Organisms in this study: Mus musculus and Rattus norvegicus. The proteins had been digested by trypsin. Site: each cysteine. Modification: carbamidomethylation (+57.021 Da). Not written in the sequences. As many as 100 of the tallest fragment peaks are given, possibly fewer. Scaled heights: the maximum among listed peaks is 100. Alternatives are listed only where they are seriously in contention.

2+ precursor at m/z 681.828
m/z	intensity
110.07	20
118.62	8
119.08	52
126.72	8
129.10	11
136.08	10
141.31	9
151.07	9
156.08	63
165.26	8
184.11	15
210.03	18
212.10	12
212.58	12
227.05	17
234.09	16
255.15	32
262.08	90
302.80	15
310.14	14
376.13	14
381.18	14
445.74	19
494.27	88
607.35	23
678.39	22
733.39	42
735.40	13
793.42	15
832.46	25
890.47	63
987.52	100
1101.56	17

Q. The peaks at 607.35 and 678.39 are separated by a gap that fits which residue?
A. With a residue mass of 71.04, alanine (A) matches the gap of 71.04.

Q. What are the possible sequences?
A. TCNPPDAGPVVVH - 99%

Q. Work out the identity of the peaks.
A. [(987.52, "y10"), (262.08, "b2"), (494.27, "y10++"), (156.08, "y1"), (890.47, "y9"), (255.15, "y2"), (607.35, "y6"), (678.39, "y7"), (110.07, "imm H"), (445.74, "y9++"), (1101.56, "y11"), (234.09, "a2"), (184.11, "int(NP-CO)"), (793.42, "y8"), (376.13, "b3"), (310.14, "int(PPD)"), (212.10, "int(NP)")]

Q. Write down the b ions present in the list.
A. b2 and b3.